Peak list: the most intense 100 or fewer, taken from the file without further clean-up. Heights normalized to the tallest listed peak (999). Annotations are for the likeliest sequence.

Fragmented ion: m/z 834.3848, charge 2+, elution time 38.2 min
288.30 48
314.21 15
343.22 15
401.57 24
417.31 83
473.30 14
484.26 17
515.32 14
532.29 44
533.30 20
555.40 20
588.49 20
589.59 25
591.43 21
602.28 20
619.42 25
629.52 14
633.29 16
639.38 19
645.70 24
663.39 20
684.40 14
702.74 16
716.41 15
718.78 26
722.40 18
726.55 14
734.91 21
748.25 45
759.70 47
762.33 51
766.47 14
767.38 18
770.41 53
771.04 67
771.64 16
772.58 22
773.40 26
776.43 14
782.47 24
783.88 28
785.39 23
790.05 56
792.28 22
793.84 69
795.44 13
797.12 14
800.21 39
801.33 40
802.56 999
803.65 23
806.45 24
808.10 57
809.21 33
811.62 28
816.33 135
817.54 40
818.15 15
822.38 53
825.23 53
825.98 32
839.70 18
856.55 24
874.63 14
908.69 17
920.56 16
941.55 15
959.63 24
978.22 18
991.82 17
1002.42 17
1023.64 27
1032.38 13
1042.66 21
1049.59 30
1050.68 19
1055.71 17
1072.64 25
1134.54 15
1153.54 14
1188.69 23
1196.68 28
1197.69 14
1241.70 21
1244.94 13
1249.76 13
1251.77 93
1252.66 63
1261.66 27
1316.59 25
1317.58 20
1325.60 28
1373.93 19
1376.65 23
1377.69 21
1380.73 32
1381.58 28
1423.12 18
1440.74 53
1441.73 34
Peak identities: y2 +LR = 288.30; y3 +E = 417.31; y4 +D = 532.29; y6 +QL = 773.40; y8 +EM[Oxidation] = 1049.59; y9 +M[Oxidation] = 1196.68; y10 +E = 1325.60; y11 +D = 1440.74; b5 = 619.42; b8 +EM[Oxidation]Q = 1023.64; b10 +LD = 1251.77; b11 +E = 1380.73; a5 = 591.43; y4+i = 533.30; y8+i = 1050.68; y9+i = 1197.69; b10+i = 1252.66; b11+i = 1381.58; y11+i = 1441.73
Potential peptides:
1. VKDEM[Oxidation]EM[Oxidation]QLDELR (confidence 0.99)
Modified residues: oxidation on M5 and oxidation on M7
Molecular formula: C67H114N18O27S2
Monoisotopic mass: 1666.7542 Da
Precursor error: +0.5 ppm
Share of listed intensity explained: 19%
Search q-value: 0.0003
Neutral mass: 1666.755 Da

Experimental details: Species sampled: Clostridioides difficile 050-P50-2011. Cells lysed by sonication in urea/thiourea/CHAPS buffer, acetone precipitation, SDS-PAGE with lanes cut into 10 slices, in-gel trypsin digestion; nanoLC (self-packed C18, 80 min acetic acid/acetonitrile gradient) on an Orbitrap Elite. Sample conditions: material: cells (cytoplasmic proteome); genotype: wild type; treatment: high iron; dose: 15 µM iron; time: exponential growth phase; medium: Clostridium difficile minimal medium (CDMM). Proteolytic enzyme: trypsin. Spectra were recorded on LTQ Orbitrap Elite using CID fragmentation. Expect fragment mass errors of up to 0.5 m/z.